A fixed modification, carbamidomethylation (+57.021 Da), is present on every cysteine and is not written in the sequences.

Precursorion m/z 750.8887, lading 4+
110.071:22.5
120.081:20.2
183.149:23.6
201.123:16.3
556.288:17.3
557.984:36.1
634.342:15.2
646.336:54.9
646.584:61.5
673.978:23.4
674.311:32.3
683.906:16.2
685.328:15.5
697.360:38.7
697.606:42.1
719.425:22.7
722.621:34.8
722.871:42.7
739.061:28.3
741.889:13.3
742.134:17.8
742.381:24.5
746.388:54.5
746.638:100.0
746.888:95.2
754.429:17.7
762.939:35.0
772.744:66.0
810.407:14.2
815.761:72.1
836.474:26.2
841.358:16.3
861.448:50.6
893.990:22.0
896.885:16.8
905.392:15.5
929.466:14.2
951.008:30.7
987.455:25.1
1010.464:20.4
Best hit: LTGFHETSNINDFSAGVANRGASIRIPR
Match confidence: 90%
Mods: none
Calculated monoisotopic mass: 2999.5326 Da
Error: -2.3 ppm
Matched intensity: 75%
Cleavages seen: 13 of 27
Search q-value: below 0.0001
Species: Mus musculus
Observed mass: 2999.526 Da
Fragment annotation:
* 683.906 = y13(2+)
* 719.425 = y14(2+) +A
* 762.939 = y15(2+) +S
* 836.474 = y16(2+) +F
* 557.984 = y16(3+)
* 893.990 = y17(2+) +D
* 951.008 = y18(2+) +N
* 634.342 = y18(3+)
* 739.061 = y21(3+) +SNI
* 772.744 = y22(3+) +T
* 815.761 = y23(3+) +E
* 861.448 = y24(3+) +H
* 929.466 = y26(3+) +GF
* 697.360 = y26(4+)
* 722.621 = y27(4+) +T
* 556.288 = b5
* 685.328 = b6 +E
* 987.455 = b9 +TSN
* 754.429 = y15-NH3(2+)
* 746.388 = prec-H2O(4+)
* 746.638 = prec-NH3(4+)
* 201.123 = int SI
* 110.071 = imm. H
* 120.081 = imm. F
* 697.606 = y26(4+) iso1
* 722.871 = y27(4+) iso1
* 746.888 = prec-NH3(4+) iso1

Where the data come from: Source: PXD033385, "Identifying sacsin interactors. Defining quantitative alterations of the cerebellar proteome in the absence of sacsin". Species in the dataset: Homo sapiens and Mus musculus. The sample: strain: C57BL/6; material: cerebellum; genotype: wild type; extract: whole tissue lysate (8 M urea); method: Orbitrap Exploris 480. The proteins were cleaved with trypsin. MS2 fragmentation method: HCD.